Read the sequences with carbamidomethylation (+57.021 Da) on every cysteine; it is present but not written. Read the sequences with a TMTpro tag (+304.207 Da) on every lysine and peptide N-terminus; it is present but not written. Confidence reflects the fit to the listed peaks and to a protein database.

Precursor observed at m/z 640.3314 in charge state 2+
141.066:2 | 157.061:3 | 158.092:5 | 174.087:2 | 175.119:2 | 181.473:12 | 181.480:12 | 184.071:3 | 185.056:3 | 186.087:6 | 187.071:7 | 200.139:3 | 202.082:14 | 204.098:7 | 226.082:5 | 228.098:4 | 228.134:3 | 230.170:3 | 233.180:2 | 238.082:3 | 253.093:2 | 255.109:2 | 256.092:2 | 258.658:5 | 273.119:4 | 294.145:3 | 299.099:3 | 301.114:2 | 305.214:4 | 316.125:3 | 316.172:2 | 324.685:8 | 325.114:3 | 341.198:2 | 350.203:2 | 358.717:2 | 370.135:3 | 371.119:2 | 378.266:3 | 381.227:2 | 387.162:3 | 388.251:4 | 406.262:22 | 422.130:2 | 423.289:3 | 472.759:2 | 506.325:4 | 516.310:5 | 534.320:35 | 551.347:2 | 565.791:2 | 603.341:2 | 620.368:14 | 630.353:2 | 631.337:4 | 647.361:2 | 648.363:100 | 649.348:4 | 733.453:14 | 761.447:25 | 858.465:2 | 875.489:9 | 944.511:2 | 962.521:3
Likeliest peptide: TQNINSNAN
Match confidence: near certain
Modifications: only the fixed ones
Formula: C45[13C]7H87N15[15N]2O20
Calculated mass: 1278.6489 Da
Mass error: -0.5 ppm
Matched intensity: 71%
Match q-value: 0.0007
Protein match: Cytoskeleton-associated protein 5 (Ckap5, A2AGT5)
Residues: 1442-1450
Measured neutral mass: 1278.648 Da
Cleavage: one end was not made by the enzyme
Assignments:
204.098,y2
406.262,b1
534.320,b2
648.363,b3
761.447,b4
875.489,b5
962.521,b6
186.087,y2-H2O
187.071,y2-NH3
301.114,y3-NH3
387.162,y4-H2O
516.310,b2-H2O
630.353,b3-H2O
858.465,b5-NH3
944.511,b6-H2O
378.266,a1
506.325,a2
620.368,a3
733.453,a4
174.087,int NS-CO
184.071,int NS-H2O
200.139,int NI-CO
202.082,int NS
228.134,int NI
255.109,int SNA-H2O
273.119,int SNA
316.125,int NSN
305.214,whole tag

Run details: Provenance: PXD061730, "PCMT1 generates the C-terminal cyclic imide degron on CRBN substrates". The study covers Homo sapiens and Mus musculus. Cleavage enzyme: trypsin. The instrument was Orbitrap Eclipse, and the fragmentation method was HCD.